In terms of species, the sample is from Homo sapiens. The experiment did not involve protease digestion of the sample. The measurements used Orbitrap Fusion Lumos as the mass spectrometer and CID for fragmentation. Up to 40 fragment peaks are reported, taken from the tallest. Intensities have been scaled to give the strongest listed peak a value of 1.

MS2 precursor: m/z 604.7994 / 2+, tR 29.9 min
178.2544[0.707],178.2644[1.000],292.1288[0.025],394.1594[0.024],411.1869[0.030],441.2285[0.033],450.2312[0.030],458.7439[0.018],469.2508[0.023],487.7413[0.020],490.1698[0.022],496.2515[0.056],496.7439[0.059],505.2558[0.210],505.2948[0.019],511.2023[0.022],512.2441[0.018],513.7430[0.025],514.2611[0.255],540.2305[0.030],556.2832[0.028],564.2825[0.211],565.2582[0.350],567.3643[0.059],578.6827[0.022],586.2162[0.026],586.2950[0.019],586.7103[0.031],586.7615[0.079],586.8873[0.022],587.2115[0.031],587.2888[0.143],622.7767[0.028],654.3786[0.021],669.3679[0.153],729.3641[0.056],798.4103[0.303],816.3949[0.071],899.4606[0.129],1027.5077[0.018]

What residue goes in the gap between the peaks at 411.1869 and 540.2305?
A difference of 129.0436 is observed; it matches glutamate (E), residue mass 129.0426.

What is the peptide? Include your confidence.
SPRQSLETQY
How sure: 99%

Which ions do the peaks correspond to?
292.1288  y2-H2O
394.1594  y3-NH3
411.1869  y3
441.2285  b8-H2O++
450.2312  b8++
469.2508  b4
505.2558  b9-H2O++
514.2611  b9++
540.2305  y4
556.2832  b5
669.3679  b6
798.4103  b7
899.4606  b8
1027.5077  b9

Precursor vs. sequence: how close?
Theory gives m/z 604.7989; the error is then +0.8 ppm.

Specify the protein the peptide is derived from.
Serine/threonine-protein kinase SIK2 (SIK2, Q9H0K1), residues 670 to 679.